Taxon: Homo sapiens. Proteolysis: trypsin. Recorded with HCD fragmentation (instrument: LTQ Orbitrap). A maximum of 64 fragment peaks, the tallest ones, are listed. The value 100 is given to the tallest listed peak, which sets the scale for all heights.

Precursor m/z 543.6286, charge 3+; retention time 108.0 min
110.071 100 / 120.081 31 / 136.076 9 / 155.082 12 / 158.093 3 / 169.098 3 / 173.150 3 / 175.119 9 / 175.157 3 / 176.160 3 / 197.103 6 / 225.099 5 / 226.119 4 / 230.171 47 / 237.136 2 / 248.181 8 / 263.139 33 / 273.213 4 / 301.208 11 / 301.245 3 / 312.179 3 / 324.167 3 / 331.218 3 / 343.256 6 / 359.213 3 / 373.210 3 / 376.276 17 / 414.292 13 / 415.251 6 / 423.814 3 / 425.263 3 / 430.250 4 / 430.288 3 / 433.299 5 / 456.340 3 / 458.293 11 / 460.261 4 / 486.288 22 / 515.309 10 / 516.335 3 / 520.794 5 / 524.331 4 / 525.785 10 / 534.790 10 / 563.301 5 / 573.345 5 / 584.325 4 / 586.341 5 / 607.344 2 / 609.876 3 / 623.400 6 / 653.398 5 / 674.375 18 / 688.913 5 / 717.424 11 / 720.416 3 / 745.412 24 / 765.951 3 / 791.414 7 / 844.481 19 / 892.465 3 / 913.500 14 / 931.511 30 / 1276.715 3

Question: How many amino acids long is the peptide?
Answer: It has 13 residues.

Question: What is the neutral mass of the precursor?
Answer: 1627.864 Da, obtained as 3 × (m/z − 1.00728).

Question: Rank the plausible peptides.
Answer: [+229.1629]-ALMEAVSHVQAPF (0.99)

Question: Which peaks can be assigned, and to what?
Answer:
- y2, 263.139
- b1, 301.208
- b2, 414.292
- b4, 674.375
- b5, 745.412
- b6, 844.481
- b7, 931.511
- b8^2+, 534.790
- b9^2+, 584.325
- b7-H2O, 913.500
- b8-H2O^2+, 525.785
- a1, 273.213
- int. AP, 169.098
- int. SH-CO, 197.103
- int. SH, 225.099
- int. HV, 237.136
- int. VSH, 324.167
- immonium H, 110.071
- immonium F, 120.081
- cleaved tag, 230.171

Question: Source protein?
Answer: Brefeldin A-inhibited guanine nucleotide-exchange protein 1 (ARFGEF1, Q9Y6D6), residues 924 to 936.

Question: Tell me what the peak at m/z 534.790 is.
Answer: What appears at m/z 534.790 is b8^2+, namely the first 8 residues (ALMEAVSH), charge 2+.

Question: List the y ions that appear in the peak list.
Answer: y2.

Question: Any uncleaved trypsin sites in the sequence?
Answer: Count: 0.